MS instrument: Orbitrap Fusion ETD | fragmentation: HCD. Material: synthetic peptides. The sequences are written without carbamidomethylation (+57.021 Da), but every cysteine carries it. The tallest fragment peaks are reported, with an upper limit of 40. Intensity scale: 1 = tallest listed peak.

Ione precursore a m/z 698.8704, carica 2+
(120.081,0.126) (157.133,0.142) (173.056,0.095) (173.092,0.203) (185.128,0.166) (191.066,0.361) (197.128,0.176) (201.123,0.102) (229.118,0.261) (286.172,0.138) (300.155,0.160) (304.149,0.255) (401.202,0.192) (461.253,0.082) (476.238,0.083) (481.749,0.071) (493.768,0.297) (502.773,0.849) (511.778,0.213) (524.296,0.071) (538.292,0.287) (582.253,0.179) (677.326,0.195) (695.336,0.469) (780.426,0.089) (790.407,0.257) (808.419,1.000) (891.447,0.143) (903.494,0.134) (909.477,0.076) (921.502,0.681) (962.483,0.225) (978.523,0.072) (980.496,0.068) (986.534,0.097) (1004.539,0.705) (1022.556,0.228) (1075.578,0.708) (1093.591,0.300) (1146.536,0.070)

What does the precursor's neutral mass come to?
Computed: 1395.726 Da. Method: (m/z − 1.00728) × 2.

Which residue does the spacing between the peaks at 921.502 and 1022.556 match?
Gap: 101.054 | Match: threonine (T) | Residue mass: 101.048

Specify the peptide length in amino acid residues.
The peptide is 13 residues long.

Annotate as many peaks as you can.
y2 +DG = 191.066, y3 +L = 304.149, y5 +TA = 476.238, b5 = 582.253, b6 +L = 695.336, b7 +L = 808.419, b8 +L = 921.502, b8^2 = 461.253, b9 +T = 1022.556, b9^2 = 511.778, b10 +A = 1093.591, y2-18 = 173.056, b6-18 = 677.326, b7-18 = 790.407, b8-18 = 903.494, b9-18 = 1004.539, b9-18^2 = 502.773, b10-18 = 1075.578, b10-18^2 = 538.292, a7 = 780.426, int(AL-28) = 157.133, int(TA) = 173.092, int(AL) = 185.128, int(TV) = 201.123, int(DL) = 229.118, int(LTA) = 286.172, int(ALD) = 300.155, int(TALD) = 401.202

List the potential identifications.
{"ETVHDLLLTALDG": "confident, 99%"}

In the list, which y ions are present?
y2, y3 and y5.

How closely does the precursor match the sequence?
theoretical_mz=698.8696; error=+1.2 ppm.